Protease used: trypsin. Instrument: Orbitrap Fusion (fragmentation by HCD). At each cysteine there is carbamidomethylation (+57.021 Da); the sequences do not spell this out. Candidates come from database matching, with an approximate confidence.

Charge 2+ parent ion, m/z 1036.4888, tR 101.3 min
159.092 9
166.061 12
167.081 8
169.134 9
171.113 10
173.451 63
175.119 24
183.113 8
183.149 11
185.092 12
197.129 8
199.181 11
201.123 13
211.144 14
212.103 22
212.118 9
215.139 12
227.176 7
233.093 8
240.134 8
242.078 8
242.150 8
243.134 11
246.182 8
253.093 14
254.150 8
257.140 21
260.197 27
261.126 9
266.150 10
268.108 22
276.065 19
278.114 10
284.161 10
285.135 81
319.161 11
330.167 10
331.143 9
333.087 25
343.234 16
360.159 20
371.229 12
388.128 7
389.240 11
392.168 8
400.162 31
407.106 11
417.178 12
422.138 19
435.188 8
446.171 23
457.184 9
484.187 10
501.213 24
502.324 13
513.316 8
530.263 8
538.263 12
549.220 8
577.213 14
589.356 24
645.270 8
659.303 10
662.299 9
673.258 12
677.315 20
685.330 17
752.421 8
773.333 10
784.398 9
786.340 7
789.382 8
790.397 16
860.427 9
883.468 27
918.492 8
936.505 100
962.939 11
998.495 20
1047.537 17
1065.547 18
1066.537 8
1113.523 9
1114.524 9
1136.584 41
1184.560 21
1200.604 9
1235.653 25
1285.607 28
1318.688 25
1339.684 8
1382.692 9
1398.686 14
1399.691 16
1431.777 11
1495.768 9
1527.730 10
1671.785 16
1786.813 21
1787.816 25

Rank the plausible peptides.
LGCDMLM[+15.9949]VAEPSYSLELK (almost certain)

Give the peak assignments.
171.113	b2
260.197	y2
330.167	SLE internal
331.143	b3
333.087	GCD internal
360.159	DML internal
371.229	y3-18
389.240	y3
392.168	MLM[+15.9949] internal
407.106	CDM internal
435.188	PSYS internal
446.171	b4
502.324	y4
549.220	a5
577.213	b5
589.356	y5
677.315	PSYSLE internal
752.421	y6
773.333	b7-64
918.492	y8-18
936.505	y8
1047.537	y9-18
1065.547	y9
1136.584	y10
1235.653	y11
1318.688	y12-64
1382.692	y12
1431.777	y13-64
1495.768	y13

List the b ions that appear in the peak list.
b2, b3, b4 and b5.